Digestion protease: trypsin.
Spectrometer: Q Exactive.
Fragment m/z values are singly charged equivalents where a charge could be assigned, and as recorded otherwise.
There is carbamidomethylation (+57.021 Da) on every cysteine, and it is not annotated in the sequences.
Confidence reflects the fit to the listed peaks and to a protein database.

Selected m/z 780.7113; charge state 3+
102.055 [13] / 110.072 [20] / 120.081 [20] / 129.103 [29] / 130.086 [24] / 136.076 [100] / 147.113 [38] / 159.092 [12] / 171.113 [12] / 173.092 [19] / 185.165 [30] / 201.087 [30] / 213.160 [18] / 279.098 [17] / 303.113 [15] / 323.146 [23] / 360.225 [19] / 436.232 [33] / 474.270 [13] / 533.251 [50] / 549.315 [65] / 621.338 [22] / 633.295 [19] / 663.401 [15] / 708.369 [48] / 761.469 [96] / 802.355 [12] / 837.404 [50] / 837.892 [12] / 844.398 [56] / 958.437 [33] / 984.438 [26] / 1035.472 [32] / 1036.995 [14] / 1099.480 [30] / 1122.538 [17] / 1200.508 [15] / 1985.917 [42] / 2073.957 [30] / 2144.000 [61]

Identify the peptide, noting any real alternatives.
GAHGIIIVYDTTDM(ox)ESFNNVK
Confidence in the match: 99%
Could also be: none in contention

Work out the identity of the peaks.
Y immonium (136.076) | b8 (761.469) | b6 (549.315) | y7 (837.404) | y6 (708.369) | y1 (147.113) | b5 (436.232) | y9-CH4SO (1035.472) | y9 (1099.480) | IV-CO internal (185.165) | y1-H2O (129.103) | y8 (984.438) | y1-NH3 (130.086) | b4 (323.146) | y5 (621.338) | F immonium (120.081) | H immonium (110.072) | y3 (360.225) | IV internal (213.160) | YD internal (279.098) | y10 (1200.508) | y4 (474.270) | E immonium (102.055) | GI internal (171.113)

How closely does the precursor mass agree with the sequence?
Referenced to the computed m/z of 780.7107, the error is +0.7 ppm.

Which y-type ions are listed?
y1, y3, y4, y5, y6, y7, y8, y9 and y10.

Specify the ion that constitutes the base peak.
Ion Y immonium is the peak at m/z 136.076: the immonium ion of tyrosine.

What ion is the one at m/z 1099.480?
m/z 1099.480, ion y9, the last 9 residues (DMESFNNVK), charge 1+.